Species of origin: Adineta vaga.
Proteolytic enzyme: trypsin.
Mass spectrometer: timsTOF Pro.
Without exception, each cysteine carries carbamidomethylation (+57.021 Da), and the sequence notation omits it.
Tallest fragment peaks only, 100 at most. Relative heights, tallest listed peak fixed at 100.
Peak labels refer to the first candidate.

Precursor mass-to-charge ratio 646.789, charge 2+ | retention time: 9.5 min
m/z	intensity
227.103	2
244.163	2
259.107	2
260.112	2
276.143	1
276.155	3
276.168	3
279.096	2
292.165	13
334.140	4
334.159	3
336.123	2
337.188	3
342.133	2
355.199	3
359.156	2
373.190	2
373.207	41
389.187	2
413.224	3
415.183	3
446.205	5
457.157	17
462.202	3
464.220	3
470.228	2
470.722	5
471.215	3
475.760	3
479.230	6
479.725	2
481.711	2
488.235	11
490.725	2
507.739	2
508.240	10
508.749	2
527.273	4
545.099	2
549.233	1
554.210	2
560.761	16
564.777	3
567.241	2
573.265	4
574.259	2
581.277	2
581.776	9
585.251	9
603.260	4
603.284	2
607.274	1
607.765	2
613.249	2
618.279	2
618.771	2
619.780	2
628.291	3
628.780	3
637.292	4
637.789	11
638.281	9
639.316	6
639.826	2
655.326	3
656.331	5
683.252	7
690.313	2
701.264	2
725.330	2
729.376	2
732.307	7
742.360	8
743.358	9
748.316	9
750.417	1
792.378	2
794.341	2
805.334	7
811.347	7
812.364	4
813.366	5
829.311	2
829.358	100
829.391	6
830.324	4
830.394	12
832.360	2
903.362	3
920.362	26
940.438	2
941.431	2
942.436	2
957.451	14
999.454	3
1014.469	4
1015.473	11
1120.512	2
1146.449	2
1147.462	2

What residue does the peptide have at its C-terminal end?
Lysine, i.e. K.

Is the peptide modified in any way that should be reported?
None.

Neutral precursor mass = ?
Taking the proton mass 1.00728 off the m/z and then multiplying by 2 gives 1291.563 Da.

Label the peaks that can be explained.
829.358 is y7, 373.207 is y3, 920.362 is b8, 457.157 is int(PEDD), 560.761 is y9++, 957.451 is y8, 292.165 is int(YK), 637.789 is p-H2O++, 488.235 is y4, 638.281 is p-NH3++, 585.251 is y5-H2O, 732.307 is y6, 683.252 is int(PEDDPE), 805.334 is b7, 811.347 is y7-H2O, 479.230 is y8++, 470.722 is y8-NH3++, 446.205 is b4-H2O, 603.260 is y5, 471.215 is y4-NH3, 415.183 is y7++, 464.220 is b4, 276.155 is y2, 355.199 is y3-H2O, 227.103 is int(PE), 470.228 is y4-H2O, 1147.462 is b10 isotope, 336.123 is b3, 690.313 is b6, 1120.512 is y9, 554.210 is int(PEDDP), 1146.449 is b10, 940.438 is y8-NH3, 618.279 is y10++, 279.096 is int(DY)

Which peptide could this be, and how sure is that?
1. GDYKPEDDPEK (99%)

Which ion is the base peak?
The annotation at m/z 829.358 is y7, which stands for the last 7 residues (PEDDPEK), charge 1+.

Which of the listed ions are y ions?
y2, y3, y4, y5, y6, y7, y8, y9 and y10.

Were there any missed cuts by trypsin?
Missed cleavages: none.